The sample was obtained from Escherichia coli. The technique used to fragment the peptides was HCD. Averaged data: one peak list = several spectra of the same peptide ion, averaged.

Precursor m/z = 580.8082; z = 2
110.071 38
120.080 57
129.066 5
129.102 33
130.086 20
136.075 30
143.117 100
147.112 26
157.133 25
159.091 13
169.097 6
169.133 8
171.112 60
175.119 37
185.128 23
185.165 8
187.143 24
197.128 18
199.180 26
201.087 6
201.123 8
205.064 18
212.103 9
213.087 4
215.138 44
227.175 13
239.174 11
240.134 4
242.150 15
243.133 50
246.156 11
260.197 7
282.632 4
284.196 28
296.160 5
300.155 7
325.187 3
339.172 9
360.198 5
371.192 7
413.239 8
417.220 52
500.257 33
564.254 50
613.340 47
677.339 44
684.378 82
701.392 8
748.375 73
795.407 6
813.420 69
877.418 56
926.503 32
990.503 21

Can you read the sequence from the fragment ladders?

For the precursor at m/z 580.8082 in charge state 2+, the neutral mass is 1159.602 Da.

Here is the y series, read from the C-terminus and starting from water plus a proton (19.018):
y1 175.119: +156.101 = R
y2 246.156: +71.037 = A
y3 360.198: +114.042 = N
y4 417.220: +57.022 = G
y5 564.254: +147.034 = M(+15.99)
y6 677.339: +113.085 = L/I
y7 748.375: +71.036 = A
y8 877.418: +129.043 = E
y9 990.503: +113.085 = L/I
MH+ minus the last y ion: 170.11 = possibly A + V, or G + L/I (order not shown)

b ladder, read from the N-terminal end, beginning with a proton (1.007):
b2 171.112: +170.105 = possibly A + V, or G + L/I (order not shown)
b3 284.196: +113.084 = L/I
b4 413.239: +129.043 = E

That gives (170.105 Da)LEALM(ox)GNAR; these steps do not settle the rest. Any L could be I.

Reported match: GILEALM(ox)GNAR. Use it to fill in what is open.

GI weighs 170.106, for the gap of 170.105.
Peptide mass: 1159.602 Da (calculated).

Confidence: confident, 99%
Fragment matches: 175.119: y_1+ | 246.156: y_2+ | 360.198: y_3+ | 417.220: y_4+ | 564.254: y_5+ | 282.632: y_5++ | 677.339: y_6+ | 339.172: y_6++ | 748.375: y_7+ | 877.418: y_8+ | 990.503: y_9+ | 171.112: b_2+ | 284.196: b_3+ | 413.239: b_4+ | 500.257: y_5-CH4SO+ | 613.340: y_6-CH4SO+ | 684.378: y_7-CH4SO+ | 813.420: y_8-CH4SO+ | 926.503: y_9-CH4SO+ | 143.117: a_2+